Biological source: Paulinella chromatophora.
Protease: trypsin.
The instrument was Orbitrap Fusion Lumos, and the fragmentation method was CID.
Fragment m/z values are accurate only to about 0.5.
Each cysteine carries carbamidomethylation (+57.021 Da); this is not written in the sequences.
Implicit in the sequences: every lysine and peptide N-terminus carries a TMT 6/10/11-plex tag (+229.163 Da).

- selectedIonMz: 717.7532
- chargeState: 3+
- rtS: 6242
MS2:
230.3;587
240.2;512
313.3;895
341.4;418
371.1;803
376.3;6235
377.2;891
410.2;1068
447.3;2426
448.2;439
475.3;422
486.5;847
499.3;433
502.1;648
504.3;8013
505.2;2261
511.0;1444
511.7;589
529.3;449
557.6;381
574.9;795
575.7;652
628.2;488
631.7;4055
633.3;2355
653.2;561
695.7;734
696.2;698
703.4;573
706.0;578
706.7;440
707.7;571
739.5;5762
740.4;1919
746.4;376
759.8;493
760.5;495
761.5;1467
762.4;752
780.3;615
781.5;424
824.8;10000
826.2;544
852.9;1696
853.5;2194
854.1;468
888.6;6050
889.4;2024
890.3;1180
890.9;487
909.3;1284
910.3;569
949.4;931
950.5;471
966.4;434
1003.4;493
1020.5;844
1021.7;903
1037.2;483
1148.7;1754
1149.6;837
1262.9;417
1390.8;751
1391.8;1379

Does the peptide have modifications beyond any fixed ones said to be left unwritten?
No.

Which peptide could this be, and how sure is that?
IGEPIPLAQLEQEGAK
Probability correct: 99%
Also possible: none

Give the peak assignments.
ion	m/z
y1+	376.3
y1+ isotope	377.2
y2+	447.3
y2+ isotope	448.2
y3+	504.3
y3+ isotope	505.2
b8++	511.0
b3+	529.3
b9++	574.9
b10++	631.7
y4+	633.3
b5+	739.5
b5+ isotope	740.4
y5+	761.5
y5+ isotope	762.4
b13++	824.8
b14++	853.5
b15++	888.6
b8+	1020.5
b9+	1148.7
b9+ isotope	1149.6
b11+	1390.8